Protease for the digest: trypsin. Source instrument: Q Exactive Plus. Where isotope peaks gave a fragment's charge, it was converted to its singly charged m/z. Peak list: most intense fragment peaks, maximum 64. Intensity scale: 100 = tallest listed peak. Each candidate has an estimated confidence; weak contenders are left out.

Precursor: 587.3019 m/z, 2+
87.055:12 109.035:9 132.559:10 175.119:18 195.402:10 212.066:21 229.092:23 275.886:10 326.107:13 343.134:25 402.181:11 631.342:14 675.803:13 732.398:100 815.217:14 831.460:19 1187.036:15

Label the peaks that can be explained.
175.119 is y1+ +R, 631.342 is y5+, 732.398 is y6+ +T, 831.460 is y7+ +V, 229.092 is b2+ +NN, 343.134 is b3+ +N, 212.066 is b2-NH3+, 326.107 is b3-NH3+, 87.055 is a1+

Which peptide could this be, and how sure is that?
NNNVTSIQQR (99%)

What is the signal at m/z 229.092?
m/z 229.092 corresponds to b2+, i.e. the first 2 residues (NN), charge 1+.

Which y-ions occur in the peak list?
y1, y5, y6 and y7.

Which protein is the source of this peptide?
LysM domain-containing protein (SAMN05444388_105125, A0A1M5NU33), residues 428 to 437.